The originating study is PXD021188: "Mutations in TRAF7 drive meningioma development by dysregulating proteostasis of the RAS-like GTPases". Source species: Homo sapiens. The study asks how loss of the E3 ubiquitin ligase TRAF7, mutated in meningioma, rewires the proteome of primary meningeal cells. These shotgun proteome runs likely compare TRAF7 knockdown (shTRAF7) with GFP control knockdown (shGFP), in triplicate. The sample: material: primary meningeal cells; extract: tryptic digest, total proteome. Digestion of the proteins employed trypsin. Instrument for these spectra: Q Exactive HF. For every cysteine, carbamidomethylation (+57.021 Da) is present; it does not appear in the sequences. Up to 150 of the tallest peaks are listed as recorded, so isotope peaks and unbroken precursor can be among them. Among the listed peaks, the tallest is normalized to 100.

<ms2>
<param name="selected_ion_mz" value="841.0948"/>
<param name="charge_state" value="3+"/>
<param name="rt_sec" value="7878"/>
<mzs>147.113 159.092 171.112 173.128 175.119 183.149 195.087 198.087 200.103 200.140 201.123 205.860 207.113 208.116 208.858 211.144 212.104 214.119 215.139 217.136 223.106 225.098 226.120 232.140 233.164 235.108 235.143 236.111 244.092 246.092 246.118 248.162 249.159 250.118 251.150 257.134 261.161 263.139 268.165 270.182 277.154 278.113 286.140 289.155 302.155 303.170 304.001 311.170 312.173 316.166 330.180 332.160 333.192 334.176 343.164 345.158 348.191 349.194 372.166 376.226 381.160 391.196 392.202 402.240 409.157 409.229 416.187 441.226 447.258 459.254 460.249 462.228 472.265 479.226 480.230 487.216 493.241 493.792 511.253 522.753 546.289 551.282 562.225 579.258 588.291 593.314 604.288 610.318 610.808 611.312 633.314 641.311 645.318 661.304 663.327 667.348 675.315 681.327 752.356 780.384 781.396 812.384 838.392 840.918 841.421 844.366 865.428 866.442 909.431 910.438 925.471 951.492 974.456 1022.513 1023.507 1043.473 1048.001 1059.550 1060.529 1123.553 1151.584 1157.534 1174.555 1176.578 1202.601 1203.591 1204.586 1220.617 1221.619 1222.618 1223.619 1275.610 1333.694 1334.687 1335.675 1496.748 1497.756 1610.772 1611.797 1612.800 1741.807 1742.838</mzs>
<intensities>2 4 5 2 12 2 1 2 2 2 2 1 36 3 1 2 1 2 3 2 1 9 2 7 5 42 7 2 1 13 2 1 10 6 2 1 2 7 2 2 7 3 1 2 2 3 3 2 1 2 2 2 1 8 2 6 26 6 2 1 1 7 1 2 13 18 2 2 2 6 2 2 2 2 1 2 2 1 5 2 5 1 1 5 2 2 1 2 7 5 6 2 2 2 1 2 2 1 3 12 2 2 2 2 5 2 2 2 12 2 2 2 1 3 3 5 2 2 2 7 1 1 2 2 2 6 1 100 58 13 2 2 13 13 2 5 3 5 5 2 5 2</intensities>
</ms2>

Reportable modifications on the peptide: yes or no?
Nope.

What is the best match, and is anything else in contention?
1. SFIYVAVMNYLPTLEFSHPHR | 99%

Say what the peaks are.
internal VA 171.112, y1 175.119, internal LP-28 183.149, a2 207.113, a2 13C 208.116, internal LP 211.144, internal TL 215.139, internal SH 225.098, internal FI-28 233.164, b2 235.108, internal YV-28 235.143, b2 13C 236.111, internal MN 246.092, internal IY-28 249.159, internal NY-28 250.118, internal FI 261.161, internal YV 263.139, internal VAV 270.182, internal IY 277.154, internal NY 278.113, b3-18 330.180, internal YVA 334.176, internal VMN 345.158, b3 348.191, b3 13C 349.194, internal FSH 372.166, internal NYL 391.196, internal NYL 13C 392.202, y3 409.229, internal IYVA 447.258, b4-18 493.241, b4 511.253, y4 546.289, b5 610.318, y10(2+) 610.808, y10(2+) 13C 611.312, y5 633.314, y11(2+) 667.348, y6 780.384, y7 909.431, y7 13C 910.438, y8 1022.513, y8 13C 1023.507, b18-18(2+) 1048.001, y9 1123.553, y10-18 1202.601, y10-17 1203.591, y10-17 13C 1204.586, y10 1220.617, y10 13C 1221.619, y10 13C2 1222.618, y10 13C3 1223.619, y11 1333.694, y11 13C 1334.687, y12 1496.748, y12 13C 1497.756, y13 1610.772, y14 1741.807

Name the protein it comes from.
5'-3' exonuclease PLD3 (PLD3, Q8IV08), residues 320 to 340.

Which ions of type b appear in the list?
b2, b3, b4 and b5.

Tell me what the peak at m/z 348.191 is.
That's b3 at m/z 348.191, in other words the first 3 residues (SFI), charge 1+.